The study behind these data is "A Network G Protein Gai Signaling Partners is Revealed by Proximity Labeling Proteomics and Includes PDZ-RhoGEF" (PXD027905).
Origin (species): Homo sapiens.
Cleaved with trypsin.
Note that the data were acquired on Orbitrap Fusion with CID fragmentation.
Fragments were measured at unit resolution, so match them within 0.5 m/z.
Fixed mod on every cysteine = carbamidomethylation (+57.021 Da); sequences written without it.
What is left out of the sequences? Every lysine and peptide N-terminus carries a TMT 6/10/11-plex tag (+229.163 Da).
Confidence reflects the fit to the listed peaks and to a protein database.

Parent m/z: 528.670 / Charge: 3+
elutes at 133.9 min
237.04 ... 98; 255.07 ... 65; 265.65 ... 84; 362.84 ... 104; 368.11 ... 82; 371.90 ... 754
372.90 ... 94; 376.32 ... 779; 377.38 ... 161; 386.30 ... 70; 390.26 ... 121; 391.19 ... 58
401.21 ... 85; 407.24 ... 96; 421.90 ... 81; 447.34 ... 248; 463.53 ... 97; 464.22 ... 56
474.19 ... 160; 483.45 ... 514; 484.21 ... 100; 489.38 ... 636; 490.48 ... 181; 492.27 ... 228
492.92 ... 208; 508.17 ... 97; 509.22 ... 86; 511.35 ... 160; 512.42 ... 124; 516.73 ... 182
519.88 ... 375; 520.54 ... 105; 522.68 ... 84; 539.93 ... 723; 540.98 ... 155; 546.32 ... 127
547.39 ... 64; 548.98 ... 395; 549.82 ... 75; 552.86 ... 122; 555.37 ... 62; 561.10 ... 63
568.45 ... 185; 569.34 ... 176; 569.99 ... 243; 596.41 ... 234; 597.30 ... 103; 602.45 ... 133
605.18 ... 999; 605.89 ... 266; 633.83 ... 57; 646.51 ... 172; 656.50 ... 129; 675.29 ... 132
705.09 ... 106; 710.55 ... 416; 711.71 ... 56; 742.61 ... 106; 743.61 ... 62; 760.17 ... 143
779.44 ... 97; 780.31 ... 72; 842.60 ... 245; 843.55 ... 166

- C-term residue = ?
  Lysine, i.e. K.

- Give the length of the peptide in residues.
  Length: 11 residues.

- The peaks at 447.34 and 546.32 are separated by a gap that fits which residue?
  The observed gap, 98.98, agrees with the residue mass of valine (V), 99.07.

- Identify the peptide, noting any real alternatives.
  VMPTLAPVVAK, high, 99%

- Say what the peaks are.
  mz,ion
371.90,y5++
376.32,y1+
377.38,y1+ 13C
386.30,b5++
407.24,y6++
421.90,b6++
447.34,y2+
464.22,y7++
519.88,b8++
546.32,y3+
605.18,b10++
742.61,y5+
743.61,y5+ 13C
842.60,b6+
843.55,b6+ 13C

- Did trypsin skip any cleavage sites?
  No missed sites.

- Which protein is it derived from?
  MAX gene-associated protein (MGA, Q8IWI9), residues 3042 to 3052.

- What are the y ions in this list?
  y1, y2, y3, y5, y6 and y7.